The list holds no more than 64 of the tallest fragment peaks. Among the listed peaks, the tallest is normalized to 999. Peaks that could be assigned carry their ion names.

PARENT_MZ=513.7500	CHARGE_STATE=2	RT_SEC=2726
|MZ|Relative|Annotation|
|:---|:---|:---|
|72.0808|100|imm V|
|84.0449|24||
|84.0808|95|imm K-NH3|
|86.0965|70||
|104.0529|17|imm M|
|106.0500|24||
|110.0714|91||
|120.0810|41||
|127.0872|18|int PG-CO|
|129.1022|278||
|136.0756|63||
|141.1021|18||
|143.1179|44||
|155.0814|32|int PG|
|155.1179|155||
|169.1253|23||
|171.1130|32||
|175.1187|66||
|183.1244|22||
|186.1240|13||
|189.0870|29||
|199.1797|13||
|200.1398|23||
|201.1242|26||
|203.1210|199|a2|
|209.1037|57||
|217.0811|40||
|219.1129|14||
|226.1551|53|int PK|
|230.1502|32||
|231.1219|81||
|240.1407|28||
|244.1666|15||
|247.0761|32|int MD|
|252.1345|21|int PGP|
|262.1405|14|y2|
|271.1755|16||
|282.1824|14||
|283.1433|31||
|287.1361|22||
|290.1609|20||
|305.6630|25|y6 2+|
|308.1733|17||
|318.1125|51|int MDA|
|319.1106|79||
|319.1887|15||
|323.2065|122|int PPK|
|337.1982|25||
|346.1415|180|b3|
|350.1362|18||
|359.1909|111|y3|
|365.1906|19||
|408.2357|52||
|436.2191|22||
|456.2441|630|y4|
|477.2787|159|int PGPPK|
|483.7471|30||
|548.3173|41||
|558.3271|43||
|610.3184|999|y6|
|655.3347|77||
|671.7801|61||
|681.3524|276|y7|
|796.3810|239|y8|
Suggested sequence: VMDAPGPPKD
Probability correct: 99%
Other candidates: nothing close
Calculated mass: 1025.4852 Da
Bonds covered: 6 of 9
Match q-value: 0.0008
Source protein: Titin (Ttn, A2ASS6)
Peptide ends: one end was not made by the enzyme
Order not shown by the fragments: V1-M2, P5-G6, K9-D10

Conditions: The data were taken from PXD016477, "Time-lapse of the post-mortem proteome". The origin of the sample is Mus musculus. Sample conditions: strain: CBB6F1; material: mandible (dentary); genotype: wild type; treatment: post-mortem at 21 °C; time: 24 h post-mortem. Proteolysis: trypsin. The spectra were recorded on Q Exactive.